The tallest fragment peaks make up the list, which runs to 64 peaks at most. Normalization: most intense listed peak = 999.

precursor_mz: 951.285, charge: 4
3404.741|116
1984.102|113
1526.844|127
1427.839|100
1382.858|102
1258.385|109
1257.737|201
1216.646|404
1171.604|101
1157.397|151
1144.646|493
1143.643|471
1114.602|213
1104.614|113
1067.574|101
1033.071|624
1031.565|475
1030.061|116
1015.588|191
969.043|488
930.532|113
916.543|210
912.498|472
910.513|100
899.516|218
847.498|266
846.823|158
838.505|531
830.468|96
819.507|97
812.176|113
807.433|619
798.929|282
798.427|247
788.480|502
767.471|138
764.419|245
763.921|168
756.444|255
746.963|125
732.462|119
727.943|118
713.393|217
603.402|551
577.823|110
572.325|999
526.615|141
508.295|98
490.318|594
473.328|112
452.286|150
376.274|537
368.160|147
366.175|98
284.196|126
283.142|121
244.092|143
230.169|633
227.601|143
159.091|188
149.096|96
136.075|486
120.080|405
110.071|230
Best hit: (+229.16)-RFQSVPAQPGQTSPLLQYFGILLDQGQLNK(+229.16)
ID confidence: 0.99
Competing matches: none
Backbone bonds with an ion: 20 of 29 | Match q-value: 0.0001
Marked peaks:
376.27 → y1
490.32 → y2
603.40 → y3
788.48 → y5
916.54 → y6
1031.57 → y7
1144.65 → y8
1257.74 → y9
1427.84 → y11
847.50 → b5
1015.59 → b7
508.30 → b7++
1143.64 → b8
572.33 → b8++
713.39 → b11++
763.92 → b12++
807.43 → b13++
912.50 → b15++
969.04 → b16++
1033.07 → b17++
1114.60 → b18++
1216.65 → b20++
899.52 → y6-NH3
830.47 → b5-NH3
798.43 → b13-H2O++
819.51 → a5
244.09 → internal DQ
284.20 → internal GIL
368.16 → internal YFG
452.29 → internal PLLQ
120.08 → imm. F
136.08 → imm. Y
230.17 → whole tag
764.42 → b12++ 13C
798.93 → b13-H2O++ 13C

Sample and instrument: Origin (species): Mus musculus. Recorded for this sample: strain: C57BL/6N; sex: male and female mixed in TMT set. Protein cleavage by trypsin. Acquired on Orbitrap Exploris 240 with HCD.